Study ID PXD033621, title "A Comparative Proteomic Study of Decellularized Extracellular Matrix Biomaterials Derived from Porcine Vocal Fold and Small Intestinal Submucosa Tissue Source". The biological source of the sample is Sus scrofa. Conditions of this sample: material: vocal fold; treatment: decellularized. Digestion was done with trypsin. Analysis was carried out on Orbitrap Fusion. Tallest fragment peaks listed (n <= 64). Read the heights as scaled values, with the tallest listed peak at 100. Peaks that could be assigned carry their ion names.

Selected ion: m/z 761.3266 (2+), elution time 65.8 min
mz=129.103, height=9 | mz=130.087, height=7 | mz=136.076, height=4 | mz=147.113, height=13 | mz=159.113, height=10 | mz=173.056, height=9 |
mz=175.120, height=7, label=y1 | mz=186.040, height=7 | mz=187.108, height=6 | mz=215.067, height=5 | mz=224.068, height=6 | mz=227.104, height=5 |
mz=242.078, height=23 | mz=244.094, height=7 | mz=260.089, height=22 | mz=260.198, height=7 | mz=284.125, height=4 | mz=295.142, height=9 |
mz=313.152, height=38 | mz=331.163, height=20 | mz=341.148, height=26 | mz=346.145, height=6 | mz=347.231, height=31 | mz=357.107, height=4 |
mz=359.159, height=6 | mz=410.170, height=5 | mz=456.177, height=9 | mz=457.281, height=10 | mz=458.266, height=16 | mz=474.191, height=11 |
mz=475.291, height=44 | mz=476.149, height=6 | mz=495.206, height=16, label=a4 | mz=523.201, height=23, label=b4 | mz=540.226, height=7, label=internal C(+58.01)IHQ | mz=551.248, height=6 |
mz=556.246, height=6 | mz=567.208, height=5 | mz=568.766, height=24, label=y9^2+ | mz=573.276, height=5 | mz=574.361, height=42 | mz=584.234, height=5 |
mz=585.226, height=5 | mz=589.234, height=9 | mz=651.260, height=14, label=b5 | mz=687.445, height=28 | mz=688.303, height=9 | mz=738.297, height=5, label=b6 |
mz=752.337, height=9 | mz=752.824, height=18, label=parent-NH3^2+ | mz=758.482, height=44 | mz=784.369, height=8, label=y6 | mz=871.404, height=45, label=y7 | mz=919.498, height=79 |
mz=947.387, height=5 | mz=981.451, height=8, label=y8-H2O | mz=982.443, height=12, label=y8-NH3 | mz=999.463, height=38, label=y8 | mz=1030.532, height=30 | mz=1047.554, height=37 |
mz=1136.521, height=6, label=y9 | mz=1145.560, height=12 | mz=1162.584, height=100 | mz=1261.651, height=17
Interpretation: (-17.03)-QC(+58.01)IHQSC(+58.01)FTSLR
ID confidence: fairly confident
Modifications: cyclisation to pyroglutamate on the N-terminus, carboxymethylation on C2 and carboxymethylation on C7
Molecular formula: C63H96N18O22S2
Calculated monoisotopic mass: 1520.6388 Da
Error: -0.1 ppm
Explained intensity: 22%
Bond coverage: 5 of 11
Precursor neutral mass: 1520.639 Da
Probably mixed in: GDSVDQC(+58.01)ALVQSIK, 2+, precursor 760.87. Ions: 147.113 = y1; 173.056 = b2; 260.089 = b3; 260.198 = y2; 347.231 = y3; 359.159 = b4; 475.291 = y4; 574.361 = y5; 687.445 = y6; 758.482 = y7; 919.498 = y8; 947.387 = b9; 1047.554 = y9; 1162.584 = y10; 1261.651 = y11